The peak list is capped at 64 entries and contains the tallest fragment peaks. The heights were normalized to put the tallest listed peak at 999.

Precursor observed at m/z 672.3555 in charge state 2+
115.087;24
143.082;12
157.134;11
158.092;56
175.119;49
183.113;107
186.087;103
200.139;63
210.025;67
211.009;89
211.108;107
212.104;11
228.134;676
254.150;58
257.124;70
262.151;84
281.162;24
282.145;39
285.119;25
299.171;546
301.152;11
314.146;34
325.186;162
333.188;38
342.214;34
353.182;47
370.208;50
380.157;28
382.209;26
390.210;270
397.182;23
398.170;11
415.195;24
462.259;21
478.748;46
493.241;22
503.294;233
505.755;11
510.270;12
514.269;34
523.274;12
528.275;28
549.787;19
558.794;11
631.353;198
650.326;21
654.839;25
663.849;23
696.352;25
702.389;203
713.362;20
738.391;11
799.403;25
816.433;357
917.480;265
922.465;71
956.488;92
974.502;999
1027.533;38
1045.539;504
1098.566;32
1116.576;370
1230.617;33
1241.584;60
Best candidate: LNAAGTNAQLGASR (0.99)
PTMs: none
Calculated mass: 1342.6953 Da
Precursor error: +0.8 ppm
Bond coverage: 13 of 13
Organism: Pseudomonas aeruginosa
Stretches of unproven order: none
Fragment annotation: y1 175.12; y2 262.15; y3 333.19; y4 390.21; y5 503.29; y6 631.35; y7 702.39; y8 816.43; y9 917.48; y10 974.50; y11 1045.54; y11^2 523.27; y12 1116.58; y12^2 558.79; y13 1230.62; b2 228.13; b3 299.17; b4 370.21; b6 528.28; b8 713.36; y1-NH3 158.09; y8-NH3 799.40; y10-H2O 956.49; y10-H2O^2 478.75; y11-H2O 1027.53; y11-H2O^2 514.27; y12-H2O 1098.57; y12-H2O^2 549.79; b2-NH3 211.11; b3-H2O 281.16; b3-NH3 282.15; b4-NH3 353.18; b6-H2O 510.27; a2 200.14; a4 342.21; precursor-NH3^2 663.85; internal-AA-CO 115.09; internal-AA 143.08; internal-NA 186.09; internal-NAA 257.12; internal-AAGT 301.15; internal-NAQ 314.15; internal-TNAQ 415.20

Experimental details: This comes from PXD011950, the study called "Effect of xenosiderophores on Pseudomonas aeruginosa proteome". The origin of the sample is Pseudomonas aeruginosa PAO1. Enzyme used for proteolysis: trypsin. Instrument | Q Exactive.